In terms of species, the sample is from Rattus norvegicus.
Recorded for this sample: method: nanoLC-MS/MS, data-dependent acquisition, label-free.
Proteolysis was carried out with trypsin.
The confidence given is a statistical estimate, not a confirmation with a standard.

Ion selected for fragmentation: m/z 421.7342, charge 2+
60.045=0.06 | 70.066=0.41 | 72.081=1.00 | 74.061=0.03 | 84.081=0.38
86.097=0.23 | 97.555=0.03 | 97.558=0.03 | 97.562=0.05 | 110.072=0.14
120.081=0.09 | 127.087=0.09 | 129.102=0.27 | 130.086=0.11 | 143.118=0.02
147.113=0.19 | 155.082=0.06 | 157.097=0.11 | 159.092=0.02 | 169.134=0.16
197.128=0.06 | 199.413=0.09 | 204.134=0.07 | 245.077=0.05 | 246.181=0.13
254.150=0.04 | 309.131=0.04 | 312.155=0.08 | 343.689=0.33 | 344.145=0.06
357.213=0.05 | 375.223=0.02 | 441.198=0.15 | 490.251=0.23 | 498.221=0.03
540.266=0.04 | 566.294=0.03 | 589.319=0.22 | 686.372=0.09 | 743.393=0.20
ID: VGPVDEVK, probability 0.99
Mods: none
Calculated monoisotopic mass: 841.4545 Da
Precursor mass error: -0.8 ppm
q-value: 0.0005
From protein: Cathepsin D (Ctsd, P24268)
Organism: Rattus norvegicus
Precursor neutral mass: 841.454 Da
Peptide ends: one end was not made by the enzyme
Order taken from the database: none
Matched peaks: 70.066 -> immonium P, 72.081 -> immonium V, 84.081 -> immonium K-NH3, 127.087 -> GP-CO internal, 129.102 -> a2, 130.086 -> y1-NH3, 147.113 -> y1, 155.082 -> GP internal, 157.097 -> b2, 169.134 -> PV-CO internal, 197.128 -> PV internal, 245.077 -> DE internal, 246.181 -> y2, 254.150 -> b3, 312.155 -> PVD internal, 343.689 -> y6^2, 344.145 -> VDE internal, 357.213 -> y3-H2O, 375.223 -> y3, 441.198 -> PVDE internal, 490.251 -> y4, 540.266 -> PVDEV internal, 589.319 -> y5, 686.372 -> y6, 743.393 -> y7